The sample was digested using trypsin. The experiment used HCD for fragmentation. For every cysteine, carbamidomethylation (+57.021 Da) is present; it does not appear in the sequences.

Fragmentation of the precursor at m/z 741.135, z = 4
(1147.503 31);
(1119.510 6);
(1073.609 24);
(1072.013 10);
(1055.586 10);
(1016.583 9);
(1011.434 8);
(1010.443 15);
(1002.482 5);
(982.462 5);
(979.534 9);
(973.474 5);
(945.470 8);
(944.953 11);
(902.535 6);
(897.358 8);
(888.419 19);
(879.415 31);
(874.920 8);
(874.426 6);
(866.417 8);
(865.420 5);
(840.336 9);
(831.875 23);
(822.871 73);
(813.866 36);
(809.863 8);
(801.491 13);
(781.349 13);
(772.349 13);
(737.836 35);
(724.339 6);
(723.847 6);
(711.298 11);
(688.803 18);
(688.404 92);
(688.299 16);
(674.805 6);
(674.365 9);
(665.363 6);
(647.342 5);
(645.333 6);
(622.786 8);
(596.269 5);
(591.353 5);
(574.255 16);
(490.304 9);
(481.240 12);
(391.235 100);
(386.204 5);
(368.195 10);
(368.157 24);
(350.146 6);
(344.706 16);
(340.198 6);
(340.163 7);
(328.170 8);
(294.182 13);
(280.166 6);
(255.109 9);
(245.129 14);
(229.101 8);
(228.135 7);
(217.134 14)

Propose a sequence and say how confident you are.
#1 [Acetyl]-TSHLDDEGLHPMVSTLLGGGTLPTVPFK (firm, 99%)

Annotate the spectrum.
217.134: int PF-CO
228.135: int LGG
229.101: int PM
245.129: int PF
294.182: y(2)
328.170: int PMV
340.163: a(3)
344.706: y(6)++
350.146: b(3)-H2O
368.157: b(3)
391.235: y(3)
481.240: b(4)
490.304: y(4)
574.255: b(10)++
591.353: y(5)
596.269: b(5)
622.786: b(11)++
688.299: b(12)++
688.404: y(6)
688.803: b(12)++ isotope
711.298: b(6)
737.836: b(13)++
772.349: b(14)-H2O++
781.349: b(14)++
801.491: y(7)
822.871: b(15)-H2O++
831.875: b(15)++
840.336: b(7)
879.415: b(16)-H2O++
888.419: b(16)++
897.358: b(8)
902.535: y(8)
944.953: b(17)++
973.474: b(18)++
1010.443: b(9)
1016.583: y(10)
1055.586: y(11)-H2O
1072.013: b(21)-H2O++
1073.609: y(11)
1119.510: a(10)
1147.503: b(10)

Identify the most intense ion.
Peak at m/z 391.235, assigned y(3): the last 3 residues (PFK), charge 1+.

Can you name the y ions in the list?
y2, y3, y4, y5, y6, y7, y8, y10 and y11.

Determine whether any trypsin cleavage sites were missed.
No, none.